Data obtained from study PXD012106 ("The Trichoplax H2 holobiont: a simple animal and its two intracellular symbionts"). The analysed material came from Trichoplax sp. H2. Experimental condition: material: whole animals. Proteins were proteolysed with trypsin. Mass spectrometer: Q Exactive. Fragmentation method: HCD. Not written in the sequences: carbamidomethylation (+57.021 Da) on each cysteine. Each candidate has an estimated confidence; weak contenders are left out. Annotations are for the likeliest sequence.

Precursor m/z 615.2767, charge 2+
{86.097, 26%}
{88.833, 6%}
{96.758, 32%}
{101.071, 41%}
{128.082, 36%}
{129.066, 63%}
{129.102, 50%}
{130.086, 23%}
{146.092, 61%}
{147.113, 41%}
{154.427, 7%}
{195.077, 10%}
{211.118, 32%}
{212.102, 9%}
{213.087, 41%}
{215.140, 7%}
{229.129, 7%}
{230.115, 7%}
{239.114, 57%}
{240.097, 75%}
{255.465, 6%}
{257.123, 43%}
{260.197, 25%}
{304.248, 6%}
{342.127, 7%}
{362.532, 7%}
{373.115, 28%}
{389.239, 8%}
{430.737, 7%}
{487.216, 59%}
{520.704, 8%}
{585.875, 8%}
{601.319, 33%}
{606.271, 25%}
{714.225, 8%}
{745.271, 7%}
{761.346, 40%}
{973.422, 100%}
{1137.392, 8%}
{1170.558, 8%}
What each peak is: 147.113: y1, 260.197: y2, 389.239: y3, 601.319: y5, 761.346: y6, 973.422: y8, 487.216: y8^2, 257.123: b2, 129.102: y1-H2O, 130.086: y1-NH3, 239.114: b2-H2O, 240.097: b2-NH3, 101.071: a1, 229.129: a2, 606.271: parent-H2O^2, 213.087: int. PD, 342.127: int. PDE, 373.115: int. PDC, 86.097: L/I immonium
Best hit: QQPDCPDELK
Estimated confidence: confident
Mods: only the fixed ones; Molecular formula: C50H80N14O20S; Precursor mass error: -0.5 ppm; Backbone bonds with an ion: 6 of 9; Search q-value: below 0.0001; Protein match: maleylacetoacetate isomerase (TRIADDRAFT_32265, B3SAD2); Position in protein: 201-210